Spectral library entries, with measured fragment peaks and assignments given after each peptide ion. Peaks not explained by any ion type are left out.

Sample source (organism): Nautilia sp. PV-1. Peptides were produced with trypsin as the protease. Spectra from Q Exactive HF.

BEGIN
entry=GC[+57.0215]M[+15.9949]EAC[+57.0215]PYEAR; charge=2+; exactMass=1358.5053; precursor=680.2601
#mass	Intensity	annotation
175.119	16	y1
218.059	11	b2
246.156	30	y2
277.085	26	internal M[+15.9949]E
348.122	9	internal M[+15.9949]EA
365.096	13	b3
635.315	100	y5
795.347	79	y6
866.383	71	y7
995.424	30	y8
1078.462	23	y9-CH4SO
END
Est. probability: 99%

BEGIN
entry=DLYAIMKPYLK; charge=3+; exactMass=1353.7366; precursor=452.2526
#mass	Intensity	annotation
129.102	27	y1-H2O
130.086	9	y1-NH3
136.076	50	imm(Y)
147.112	14	y1
157.133	15	internal AI-CO
185.128	3	internal AI
201.123	100	a2
207.112	22	internal YA-CO
229.117	5	b2
233.128	3	internal PY-CO
235.107	18	internal YA
260.143	4	internal MK
260.196	8	y2
261.123	10	internal PY
374.206	5	internal PYL
446.769	9	y7++
482.288	14	y8++
502.302	4	y4-H2O
520.311	36	y4
563.819	16	y9++
648.407	12	y5
779.447	26	y6
892.531	10	y7
963.564	4	y8
END
Est. probability: 99%

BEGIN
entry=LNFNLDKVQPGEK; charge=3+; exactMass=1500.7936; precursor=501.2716
#mass	Intensity	annotation
120.081	32	imm(F)
129.102	37	y1-H2O
130.086	11	y1-NH3
147.113	27	y1
155.081	5	internal PG
200.139	19	a2
211.107	16	b2-NH3
226.118	5	internal QP
228.134	37	b2
234.124	23	internal NF-CO
244.129	6	internal DK
258.145	5	y2-H2O
262.118	38	internal NF
284.123	14	internal PGE
333.177	14	y3
343.160	3	internal NLD
375.202	3	b3
376.161	3	internal NFN
393.228	4	y7++
412.183	3	internal QPGE
412.218	11	y4-H2O
430.229	100	y4
450.741	4	y8++
471.256	4	internal NLDK
490.229	4	internal FNLD
507.285	15	y9++
540.278	12	y5-H2O
541.262	18	y5-NH3
558.286	6	y5
564.306	19	y10++
637.840	26	y11++
657.355	21	y6
686.347	12	y12-NH3++
694.860	20	y12++
785.450	18	y7
900.475	31	y8
1013.558	14	y9
1127.603	5	y10
END
Est. probability: 99%